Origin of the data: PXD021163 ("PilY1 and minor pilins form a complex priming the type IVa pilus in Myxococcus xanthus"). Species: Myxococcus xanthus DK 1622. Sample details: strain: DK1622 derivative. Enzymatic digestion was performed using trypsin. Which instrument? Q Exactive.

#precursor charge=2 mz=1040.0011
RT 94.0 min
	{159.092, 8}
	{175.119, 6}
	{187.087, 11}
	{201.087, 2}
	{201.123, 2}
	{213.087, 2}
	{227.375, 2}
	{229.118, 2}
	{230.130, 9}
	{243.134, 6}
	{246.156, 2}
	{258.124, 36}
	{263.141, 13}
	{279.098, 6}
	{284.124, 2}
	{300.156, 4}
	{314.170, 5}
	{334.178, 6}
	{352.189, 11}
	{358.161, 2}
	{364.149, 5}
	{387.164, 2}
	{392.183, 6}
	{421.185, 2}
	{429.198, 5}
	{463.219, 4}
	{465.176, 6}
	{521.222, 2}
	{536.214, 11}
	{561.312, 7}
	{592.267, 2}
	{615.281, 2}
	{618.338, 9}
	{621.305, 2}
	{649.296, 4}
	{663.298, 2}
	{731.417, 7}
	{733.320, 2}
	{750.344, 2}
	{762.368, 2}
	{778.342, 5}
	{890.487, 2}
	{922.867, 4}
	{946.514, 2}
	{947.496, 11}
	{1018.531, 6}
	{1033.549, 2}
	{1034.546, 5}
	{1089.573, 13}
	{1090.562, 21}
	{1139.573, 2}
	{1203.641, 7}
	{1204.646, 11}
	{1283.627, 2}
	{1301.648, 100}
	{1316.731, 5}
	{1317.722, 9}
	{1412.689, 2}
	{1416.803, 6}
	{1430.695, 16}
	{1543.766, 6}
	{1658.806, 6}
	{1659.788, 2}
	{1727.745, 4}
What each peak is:
y1: 175.119
y2: 246.156
y5: 561.312
y6: 618.338
y7: 731.417
y9: 947.496
y10: 1018.531
y11: 1089.573
y13: 1301.648
y14: 1430.695
y15: 1543.766
y16: 1658.806
b2: 258.124
b3: 421.185
b4: 536.214
b5: 649.296
b6: 778.342
y13-H2O: 1283.627
y14-H2O: 1412.689
a2: 230.130
a5: 621.305
a6: 750.344
internal-DL-CO: 201.123
internal-PD: 213.087
internal-DL: 229.118
internal-LE: 243.134
internal-YD: 279.098
internal-PDA: 284.124
internal-ELG: 300.156
internal-DLE: 358.161
internal-YDL: 392.183
internal-WYD: 465.176
internal-YDLE: 521.222
immonium W: 159.092
Candidate: AWYDLEPDAASELGPFAAR
Match probability: 0.90
Other candidates: none
Elemental formula: C95H135N23O30
Calculated mass: 2077.9745 Da
Mass error: +6.3 ppm
Matched intensity: 66%
Backbone bonds with an ion: 13 of 18
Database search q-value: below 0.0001
Measured neutral mass: 2077.988 Da